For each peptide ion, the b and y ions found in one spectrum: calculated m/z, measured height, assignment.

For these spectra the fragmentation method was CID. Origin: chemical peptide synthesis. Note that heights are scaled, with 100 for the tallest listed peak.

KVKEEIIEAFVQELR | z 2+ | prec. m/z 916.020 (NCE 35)
288.2030,7 (y2)
356.2656,5 (b3)
417.2456,5 (y3)
485.2844,4 (b8++)
485.3082,4 (b4)
496.2640,1 (y8++)
545.3042,17 (y4)
552.8060,1 (y9++)
594.3372,1 (b10++)
609.3481,1 (y10++)
614.3508,11 (b5)
643.8714,1 (b11++)
644.3726,22 (y5)
707.9006,1 (b12++)
727.4349,31 (b6)
738.3907,1 (y12++)
772.4219,2 (b13++)
791.4410,49 (y6)
802.4381,79 (y13++)
828.9640,1 (b14++)
840.5189,42 (b7)
851.9724,31 (y14++)
862.4781,71 (y7)
969.5615,30 (b8)
991.5208,90 (y8)
1040.5986,26 (b9)
1104.6047,100 (y9)
1187.6670,16 (b10)
1217.6888,52 (y10)
1286.7355,17 (b11)
1346.7314,42 (y11)
1414.7941,5 (b12)
1475.7740,35 (y12)
1543.8367,10 (b13)
1603.8690,6 (y13)
1656.9207,7 (b14)
1702.9374,2 (y14)

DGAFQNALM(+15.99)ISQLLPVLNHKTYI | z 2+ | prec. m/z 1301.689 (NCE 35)
391.1612,1 (b4)
396.2129,1 (y3)
519.2198,1 (b5)
524.3079,7 (y4)
633.2627,2 (b6)
661.3668,8 (y5)
704.2998,4 (b7)
763.4405,1 (y13++)
775.4097,12 (y6)
817.3839,5 (b8)
888.4938,12 (y7)
893.5002,1 (y15++)
964.4193,8 (b9)
985.5608,4 (y17++)
987.5622,2 (y8)
1042.5823,5 (y18++)
1077.5034,10 (b10)
1084.6150,100 (y9)
1104.0857,1 (b20++)
1164.5354,4 (b11)
1197.6990,28 (y10)
1215.6643,3 (y21++)
1236.1412,14 (b22++)
1244.1750,4 (y22++)
1292.5940,1 (b12)
1310.7831,3 (y11)
1405.6780,17 (b13)
1438.8417,6 (y12)
1518.7621,12 (b14)
1525.8737,16 (y13)
1615.8148,1 (b15)
1638.9578,6 (y14)
1714.8833,1 (b16)
1785.9932,6 (y15)
1827.9673,1 (b17)
1899.0773,2 (y16)
1942.0103,1 (b18)
1970.1144,2 (y17)

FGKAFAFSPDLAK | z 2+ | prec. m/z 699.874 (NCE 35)
205.0972,1 (b2)
218.1499,3 (y2)
311.6710,1 (b6++)
331.2340,12 (y3)
333.1921,17 (b3)
385.2052,2 (b7++)
389.2107,2 (y7++)
404.2292,43 (b4)
428.7213,2 (b8++)
446.2609,3 (y4)
477.2476,1 (b9++)
498.2635,2 (y9++)
543.3137,26 (y5)
551.2977,58 (b5)
591.3031,2 (b11++)
597.8295,54 (y11++)
622.3348,46 (b6)
626.3402,16 (y12++)
626.8217,16 (b12++)
630.3457,50 (y6)
769.4032,38 (b7)
777.4141,71 (y7)
848.4512,84 (y8)
856.4352,16 (b8)
953.4880,1 (b9)
995.5197,100 (y9)
1066.5568,69 (y10)
1068.5149,18 (b10)
1181.5990,7 (b11)
1194.6517,1 (y11)
1251.6732,1 (y12)
1252.6361,12 (b12)